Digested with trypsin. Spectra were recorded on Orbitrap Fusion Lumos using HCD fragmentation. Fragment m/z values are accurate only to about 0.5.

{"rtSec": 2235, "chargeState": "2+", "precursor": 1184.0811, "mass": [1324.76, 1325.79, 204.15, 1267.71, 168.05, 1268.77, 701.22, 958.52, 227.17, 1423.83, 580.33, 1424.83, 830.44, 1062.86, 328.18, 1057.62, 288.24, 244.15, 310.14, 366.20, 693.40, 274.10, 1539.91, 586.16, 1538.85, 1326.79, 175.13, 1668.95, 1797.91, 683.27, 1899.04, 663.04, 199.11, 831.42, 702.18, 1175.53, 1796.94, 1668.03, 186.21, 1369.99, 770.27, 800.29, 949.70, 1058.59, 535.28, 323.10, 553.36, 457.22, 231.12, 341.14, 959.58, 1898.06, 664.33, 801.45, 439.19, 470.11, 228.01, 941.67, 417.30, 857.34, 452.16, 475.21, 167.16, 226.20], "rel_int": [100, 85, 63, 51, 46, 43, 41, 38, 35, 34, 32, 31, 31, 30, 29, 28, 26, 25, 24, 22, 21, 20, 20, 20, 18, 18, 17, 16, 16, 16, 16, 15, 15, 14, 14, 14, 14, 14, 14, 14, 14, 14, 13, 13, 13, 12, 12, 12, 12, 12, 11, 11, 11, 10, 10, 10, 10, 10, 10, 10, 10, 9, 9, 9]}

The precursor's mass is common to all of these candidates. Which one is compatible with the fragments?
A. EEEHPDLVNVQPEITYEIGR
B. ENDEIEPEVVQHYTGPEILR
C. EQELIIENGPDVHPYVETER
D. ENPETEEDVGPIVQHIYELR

Selected: D, ENPETEEDVGPIVQHIYELR. Matched b and y fragment ions: 2 for A, 4 for B, 1 for C and 22 for D.

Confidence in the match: firm, 99%
Identified fragments:
175.13,y1
226.20,b2-H2O
227.17,b2-NH3
244.15,b2
288.24,y2
323.10,b3-H2O
341.14,b3
417.30,y3
452.16,b4-H2O
470.11,b4
553.36,b5-H2O
580.33,y4
663.04,y11^2
683.27,b6-NH3
693.40,y5
770.27,y13^2
830.44,y6
831.42,y6 isotope
949.70,y16^2
958.52,y7
959.58,y7 isotope
1057.62,y8
1058.59,y8 isotope
1062.86,y18^2
1267.71,y10
1268.77,y10 isotope
1324.76,y11
1325.79,y11 isotope
1423.83,y12
1424.83,y12 isotope
1538.85,y13
1539.91,y13 isotope
1668.03,y14
1668.95,y14 isotope
1796.94,y15
1797.91,y15 isotope
1898.06,y16
1899.04,y16 isotope